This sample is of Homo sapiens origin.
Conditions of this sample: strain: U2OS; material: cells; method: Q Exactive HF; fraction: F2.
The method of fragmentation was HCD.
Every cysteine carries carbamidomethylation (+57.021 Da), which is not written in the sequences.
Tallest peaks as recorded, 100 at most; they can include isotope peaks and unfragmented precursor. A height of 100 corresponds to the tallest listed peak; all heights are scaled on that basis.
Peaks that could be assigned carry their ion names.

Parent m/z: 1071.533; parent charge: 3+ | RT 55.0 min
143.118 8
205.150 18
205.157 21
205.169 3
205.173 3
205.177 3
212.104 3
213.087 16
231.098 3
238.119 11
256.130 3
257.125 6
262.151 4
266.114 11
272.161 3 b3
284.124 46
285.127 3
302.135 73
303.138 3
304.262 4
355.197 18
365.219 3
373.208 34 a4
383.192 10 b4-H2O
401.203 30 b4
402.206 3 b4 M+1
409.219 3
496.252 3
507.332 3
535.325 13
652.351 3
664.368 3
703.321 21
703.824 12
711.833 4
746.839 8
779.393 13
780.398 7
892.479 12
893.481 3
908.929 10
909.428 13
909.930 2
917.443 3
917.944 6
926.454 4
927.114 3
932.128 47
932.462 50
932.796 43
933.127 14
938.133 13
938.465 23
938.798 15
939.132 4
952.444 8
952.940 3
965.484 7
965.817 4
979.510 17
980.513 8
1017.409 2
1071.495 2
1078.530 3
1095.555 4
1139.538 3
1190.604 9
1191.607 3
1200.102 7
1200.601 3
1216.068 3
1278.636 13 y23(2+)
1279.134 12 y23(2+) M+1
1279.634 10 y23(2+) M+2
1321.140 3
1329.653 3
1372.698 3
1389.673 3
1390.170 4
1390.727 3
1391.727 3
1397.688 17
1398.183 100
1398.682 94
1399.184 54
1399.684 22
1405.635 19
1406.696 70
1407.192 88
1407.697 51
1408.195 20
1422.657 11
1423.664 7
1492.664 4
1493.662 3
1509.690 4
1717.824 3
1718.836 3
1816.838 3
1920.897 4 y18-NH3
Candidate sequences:
1. SIAEQKRFPFATDNDSTNEELAIAYVLIG, about even
Observed mass: 3211.577 Da